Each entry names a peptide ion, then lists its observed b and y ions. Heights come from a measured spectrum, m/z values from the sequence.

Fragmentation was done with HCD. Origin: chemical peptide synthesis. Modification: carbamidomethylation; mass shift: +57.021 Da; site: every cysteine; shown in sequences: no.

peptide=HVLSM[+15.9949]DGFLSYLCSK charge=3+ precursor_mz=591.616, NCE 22
147.113 → 0.02 <y1>;
234.145 → 0.02 <y2>;
335.665 → 0.01 <y5^2>;
350.160 → 0.12 <b6^2>;
350.219 → 0.02 <b3>;
378.671 → 0.27 <b7^2>;
379.181 → 0.12 <y6^2>;
394.175 → 0.10 <y3>;
435.723 → 0.20 <y7^2>;
452.205 → 0.20 <b8^2>;
507.260 → 0.19 <y4>;
508.747 → 0.13 <b9^2>;
509.257 → 0.08 <y8^2>;
552.263 → 0.10 <b10^2>;
584.286 → 0.02 <b5>;
670.323 → 0.27 <y5>;
699.313 → 0.02 <b6>;
756.334 → 0.38 <b7>;
757.355 → 1.00 <y6>;
870.439 → 0.39 <y7>;
903.403 → 0.58 <b8>;
1016.487 → 0.06 <b9>;
1017.507 → 0.08 <y8>

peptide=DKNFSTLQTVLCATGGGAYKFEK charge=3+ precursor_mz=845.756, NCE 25
147.113 → 0.15 <y1>;
244.129 → 0.54 <b2>;
276.155 → 0.08 <y2>;
358.172 → 0.23 <b3>;
423.224 → 0.15 <y3>;
478.745 → 0.15 <y9^2>;
505.241 → 0.31 <b4>;
518.259 → 0.08 <b9^2>;
529.269 → 0.23 <y10^2>;
564.788 → 0.08 <y11^2>;
567.793 → 0.08 <b10^2>;
644.803 → 0.31 <y12^2>;
701.345 → 0.38 <y13^2>;
750.879 → 0.08 <y14^2>;
790.393 → 0.08 <b14^2>;
801.403 → 0.23 <y15^2>;
806.404 → 0.15 <b7>;
842.441 → 0.15 <y7>;
865.433 → 0.15 <y16^2>;
899.462 → 0.23 <y8>;
921.975 → 0.23 <y17^2>;
934.463 → 0.15 <b8>;
956.484 → 0.54 <y9>;
972.498 → 0.31 <y18^2>;
1016.014 → 0.85 <y19^2>;
1035.510 → 0.15 <b9>;
1057.531 → 0.46 <y10>;
1089.549 → 0.62 <y20^2>;
1128.568 → 0.31 <y11>;
1134.579 → 0.23 <b10>;
1146.570 → 1.00 <y21^2>;
1247.663 → 0.15 <b11>;
1288.599 → 0.31 <y12>;
1401.683 → 0.08 <y13>

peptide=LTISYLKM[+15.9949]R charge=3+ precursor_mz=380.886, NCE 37
175.119 → 1.00 <y1>;
215.139 → 0.94 <b2>;
282.170 → 0.25 <y4^2>;
322.154 → 0.31 <y2>;
363.702 → 0.25 <y5^2>;
407.218 → 0.44 <y6^2>;
450.249 → 0.75 <y3>;
563.333 → 0.81 <y4>;
726.397 → 0.25 <y5>;
813.429 → 0.81 <y6>

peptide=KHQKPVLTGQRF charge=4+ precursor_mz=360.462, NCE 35
133.584 → 0.01 <b2^2>;
166.086 → 0.12 <y1>;
261.661 → 0.04 <b4^2>;
266.161 → 0.24 <b2>;
304.661 → 0.02 <y5^2>;
310.187 → 0.11 <b5^2>;
322.187 → 0.28 <y2>;
359.722 → 0.29 <b6^2>;
361.203 → 0.04 <y6^2>;
394.220 → 0.29 <b3>;
416.264 → 0.07 <b7^2>;
450.246 → 0.32 <y3>;
507.267 → 1.00 <y4>;
522.315 → 0.13 <b4>;
523.311 → 0.03 <y9^2>;
587.341 → 0.03 <y10^2>;
608.315 → 0.37 <y5>;
619.367 → 0.03 <b5>;
718.436 → 0.02 <b6>;
721.399 → 0.02 <y6>

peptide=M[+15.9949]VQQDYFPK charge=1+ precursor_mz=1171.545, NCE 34
147.113 → 0.11 <y1>;
244.166 → 1.00 <y2>;
247.111 → 0.25 <b2>;
375.170 → 0.50 <b3>;
391.234 → 0.44 <y3>;
503.228 → 0.17 <b4>;
554.297 → 0.26 <y4>;
618.255 → 0.45 <b5>;
669.324 → 0.16 <y5>;
781.319 → 0.18 <b6>;
797.383 → 0.07 <y6>;
925.441 → 0.07 <y7>